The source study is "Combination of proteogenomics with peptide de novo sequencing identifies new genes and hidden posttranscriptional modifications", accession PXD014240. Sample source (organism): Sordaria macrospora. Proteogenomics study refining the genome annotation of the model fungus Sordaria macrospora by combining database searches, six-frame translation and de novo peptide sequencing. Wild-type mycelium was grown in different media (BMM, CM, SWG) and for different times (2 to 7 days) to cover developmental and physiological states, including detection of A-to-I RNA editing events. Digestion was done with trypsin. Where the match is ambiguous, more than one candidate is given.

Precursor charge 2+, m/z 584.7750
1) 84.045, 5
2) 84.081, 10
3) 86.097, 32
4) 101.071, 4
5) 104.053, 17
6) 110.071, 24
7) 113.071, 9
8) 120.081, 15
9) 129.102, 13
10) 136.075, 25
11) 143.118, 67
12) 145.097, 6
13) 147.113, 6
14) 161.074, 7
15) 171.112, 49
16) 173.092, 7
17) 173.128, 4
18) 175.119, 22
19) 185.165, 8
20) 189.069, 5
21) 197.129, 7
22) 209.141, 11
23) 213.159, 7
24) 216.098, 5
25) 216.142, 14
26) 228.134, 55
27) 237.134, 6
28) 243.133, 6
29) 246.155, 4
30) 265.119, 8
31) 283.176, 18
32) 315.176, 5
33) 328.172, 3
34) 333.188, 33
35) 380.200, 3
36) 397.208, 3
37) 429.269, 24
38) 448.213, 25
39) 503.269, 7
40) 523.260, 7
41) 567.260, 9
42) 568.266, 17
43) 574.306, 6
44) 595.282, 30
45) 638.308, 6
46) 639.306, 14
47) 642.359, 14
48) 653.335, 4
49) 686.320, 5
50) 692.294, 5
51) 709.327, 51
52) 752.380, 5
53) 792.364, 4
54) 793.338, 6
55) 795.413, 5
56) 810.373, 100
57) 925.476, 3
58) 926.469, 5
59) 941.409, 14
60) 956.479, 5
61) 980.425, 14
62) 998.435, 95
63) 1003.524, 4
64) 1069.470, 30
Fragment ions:
mz,ion
175.119,y1 +R
246.155,y2 +A
333.188,y3 +S
448.213,y4 +D
595.282,y5 +F
709.327,y6 +N
810.373,y7 +T
941.409,y8 +M
998.435,y9 +G
1069.470,y10 +A
171.112,b2 +VA
228.134,b3 +G
315.176,y3-H2O
692.294,y6-NH3
792.364,y7-H2O
980.425,y9-H2O
143.118,a2
161.074,int(GM-CO)
189.069,int(GM)
216.098,int(TN)
104.053,imm(M)
120.081,imm(F)
Peptide call: VAGMTNFDSAR
Conf.: 0.99
Molecular formula: C48H77N15O17S
Calculated mass: 1167.5343 Da
Share of listed intensity explained: 63%
Residues the ladder does not order: none